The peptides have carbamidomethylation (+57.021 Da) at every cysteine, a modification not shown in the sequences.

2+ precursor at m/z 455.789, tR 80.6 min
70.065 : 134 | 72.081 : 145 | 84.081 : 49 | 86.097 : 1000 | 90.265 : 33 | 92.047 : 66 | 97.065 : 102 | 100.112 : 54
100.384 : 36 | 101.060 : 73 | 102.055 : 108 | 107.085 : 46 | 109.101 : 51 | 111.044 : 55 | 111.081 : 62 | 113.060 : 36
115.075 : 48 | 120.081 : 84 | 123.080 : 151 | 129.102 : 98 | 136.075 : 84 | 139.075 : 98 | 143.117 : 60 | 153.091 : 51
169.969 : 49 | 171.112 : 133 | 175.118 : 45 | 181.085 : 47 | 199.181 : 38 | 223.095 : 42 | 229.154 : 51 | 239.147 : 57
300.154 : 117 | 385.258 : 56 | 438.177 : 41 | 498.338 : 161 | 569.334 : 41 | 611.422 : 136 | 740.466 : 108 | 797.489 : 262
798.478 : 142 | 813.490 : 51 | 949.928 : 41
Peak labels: y2 = 229.154 | y3 = 385.258 | y4 = 498.338 | y5 = 611.422 | y6 = 740.466 | y7 = 797.489 | b2 = 171.112 | b3 = 300.154 | a2 = 143.117 | imm. P = 70.065 | imm. L/I = 86.097 | imm. E = 102.055
Likeliest peptide: LGEILRPL, uncertain / LGELLRPL, uncertain
These differ only by I and L, which have the same mass.

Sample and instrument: Sample conditions: organism: bacterioplankton community (unclassified bacteria); material: seawater, 0.2-3 µm filter fraction (free-living bacteria); setting: coastal North Sea, 1 m depth, spring phytoplankton bloom; time: sampling day 7; time of day: 9 pm (late); fraction: gel slice 20. Protein cleavage by trypsin. Acquisition: HCD on Q Exactive.